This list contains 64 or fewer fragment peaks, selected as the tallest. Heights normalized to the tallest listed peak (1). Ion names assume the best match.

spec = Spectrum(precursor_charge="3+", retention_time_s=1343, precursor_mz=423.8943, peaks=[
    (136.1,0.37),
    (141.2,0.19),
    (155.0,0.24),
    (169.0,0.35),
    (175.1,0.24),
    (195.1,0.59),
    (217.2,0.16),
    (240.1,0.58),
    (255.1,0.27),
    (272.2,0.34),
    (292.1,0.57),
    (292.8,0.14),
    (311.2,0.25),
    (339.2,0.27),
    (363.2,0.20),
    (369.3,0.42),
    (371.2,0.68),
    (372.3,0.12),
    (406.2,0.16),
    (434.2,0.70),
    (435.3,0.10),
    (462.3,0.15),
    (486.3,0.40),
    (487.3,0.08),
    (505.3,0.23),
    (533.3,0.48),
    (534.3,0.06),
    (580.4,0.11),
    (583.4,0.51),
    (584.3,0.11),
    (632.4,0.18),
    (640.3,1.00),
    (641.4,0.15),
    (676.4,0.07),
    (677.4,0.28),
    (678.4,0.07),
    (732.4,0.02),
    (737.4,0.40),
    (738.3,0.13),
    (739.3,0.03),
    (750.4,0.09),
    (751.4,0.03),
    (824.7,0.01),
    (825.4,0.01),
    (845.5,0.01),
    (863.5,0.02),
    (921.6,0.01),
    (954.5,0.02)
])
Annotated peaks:
* 175.1 = y1
* 272.2 = y2
* 371.2 = y3
* 486.3 = y4
* 583.4 = y5
* 640.3 = y6
* 737.4 = y7
* 369.3 = y7^2+
* 195.1 = b2
* 292.1 = b3
* 363.2 = b4
* 434.2 = b5
* 533.3 = b6
* 255.1 = y2-17
* 406.2 = a5
* 372.3 = y3 iso1
* 435.3 = b5 iso1
* 487.3 = y4 iso1
* 534.3 = b6 iso1
* 584.3 = y5 iso1
* 641.4 = y6 iso1
* 738.3 = y7 iso1
Leading candidate: GHPAAVPGPDVPR
Confidence in the match: 99%
Chemical formula: C56H88N18O16
Theoretical neutral mass: 1268.6626 Da
Share of listed intensity explained: 66%
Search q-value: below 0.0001
Species: Mus musculus
Neutral mass: 1268.661 Da
Stretches of unproven order: G1-H2

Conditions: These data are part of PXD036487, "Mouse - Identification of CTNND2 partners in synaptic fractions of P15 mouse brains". The biological material was derived from Mus musculus. Sample details: strain: Swiss; material: brain synaptic membrane fraction; time: postnatal day 15. Proteolytic enzyme: trypsin. Mass spectrometer: Orbitrap Fusion. Fragmentation method: HCD. Fragment masses are of low resolution, good to about 0.5 m/z.